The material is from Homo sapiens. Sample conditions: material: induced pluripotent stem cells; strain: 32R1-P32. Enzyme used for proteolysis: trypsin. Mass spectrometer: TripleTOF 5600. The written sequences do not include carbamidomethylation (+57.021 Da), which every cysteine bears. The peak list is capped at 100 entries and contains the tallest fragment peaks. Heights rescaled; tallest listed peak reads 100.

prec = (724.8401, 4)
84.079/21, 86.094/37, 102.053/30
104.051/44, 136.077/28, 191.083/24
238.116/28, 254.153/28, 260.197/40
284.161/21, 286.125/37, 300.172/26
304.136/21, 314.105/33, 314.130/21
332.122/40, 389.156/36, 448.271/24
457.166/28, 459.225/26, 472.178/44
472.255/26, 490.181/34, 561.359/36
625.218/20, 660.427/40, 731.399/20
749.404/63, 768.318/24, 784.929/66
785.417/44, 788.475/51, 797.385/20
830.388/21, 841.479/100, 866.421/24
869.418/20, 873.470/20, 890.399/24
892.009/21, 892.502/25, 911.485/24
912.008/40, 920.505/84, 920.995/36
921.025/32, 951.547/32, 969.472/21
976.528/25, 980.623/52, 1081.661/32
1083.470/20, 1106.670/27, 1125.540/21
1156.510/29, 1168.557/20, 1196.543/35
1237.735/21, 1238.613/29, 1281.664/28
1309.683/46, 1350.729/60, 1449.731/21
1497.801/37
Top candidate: LLEDFLQEGEEPDEDDAYQVLSTLK, probability 0.90
Error: -8.2 ppm | Explained intensity: 18% | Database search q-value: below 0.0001 | Protein: Cohesin subunit SA-2 (STAG2, Q8N3U4) | Residues: 668-692 | Organism: Homo sapiens | Measured neutral mass: 2895.331 Da
Peak annotations:
* 788.475 = y7
* 260.197 = y2
* 660.427 = y6
* 86.094 = immonium L/I
* 561.359 = y5
* 951.547 = y8
* 136.077 = immonium Y
* 448.271 = y4
* 84.079 = immonium K-NH3
* 797.385 = y14++
* 1083.470 = y19++
* 731.399 = b6